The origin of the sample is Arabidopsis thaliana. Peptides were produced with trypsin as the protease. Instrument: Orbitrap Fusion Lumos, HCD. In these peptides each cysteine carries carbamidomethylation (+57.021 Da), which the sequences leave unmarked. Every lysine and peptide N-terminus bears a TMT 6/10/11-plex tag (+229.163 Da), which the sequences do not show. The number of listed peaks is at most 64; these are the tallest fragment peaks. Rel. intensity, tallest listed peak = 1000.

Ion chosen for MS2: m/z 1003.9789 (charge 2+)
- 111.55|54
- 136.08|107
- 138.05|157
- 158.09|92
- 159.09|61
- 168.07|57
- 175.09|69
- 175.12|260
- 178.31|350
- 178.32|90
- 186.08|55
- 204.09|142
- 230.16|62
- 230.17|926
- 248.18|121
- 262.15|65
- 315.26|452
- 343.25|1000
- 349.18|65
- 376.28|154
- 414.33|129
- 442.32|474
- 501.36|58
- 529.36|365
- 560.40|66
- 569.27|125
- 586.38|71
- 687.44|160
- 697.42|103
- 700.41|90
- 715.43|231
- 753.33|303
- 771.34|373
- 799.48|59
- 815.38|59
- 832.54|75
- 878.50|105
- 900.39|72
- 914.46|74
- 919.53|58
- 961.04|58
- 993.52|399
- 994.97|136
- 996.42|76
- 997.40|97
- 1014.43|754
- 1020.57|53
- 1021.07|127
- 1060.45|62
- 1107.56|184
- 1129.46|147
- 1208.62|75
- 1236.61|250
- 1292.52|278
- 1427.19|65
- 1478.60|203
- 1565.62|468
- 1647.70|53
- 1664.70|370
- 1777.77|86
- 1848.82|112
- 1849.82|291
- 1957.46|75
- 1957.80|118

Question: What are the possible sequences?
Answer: LVSWYDNEW[+15.9949]GYSSR 0.90

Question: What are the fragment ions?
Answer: 136.08 [imm. Y]; 158.09 [y1-NH3]; 159.09 [imm. W]; 175.12 [y1]; 230.17 [cleaved tag]; 262.15 [y2]; 315.26 [a1]; 343.25 [b1]; 349.18 [y3]; 414.33 [a2]; 442.32 [b2]; 501.36 [a3]; 529.36 [b3]; 569.27 [y5]; 687.44 [a4]; 697.42 [b4-H2O]; 715.43 [b4]; 753.33 [y6-H2O]; 771.34 [y6]; 878.50 [b5]; 900.39 [y7]; 993.52 [b6]; 994.97 [parent-H2O(2+)]; 996.42 [y8-H2O]; 997.40 [y8-NH3]; 1014.43 [y8]; 1107.56 [b7]; 1129.46 [y9]; 1208.62 [a8]; 1236.61 [b8]; 1292.52 [y10]; 1478.60 [y11]; 1565.62 [y12]; 1664.70 [y13]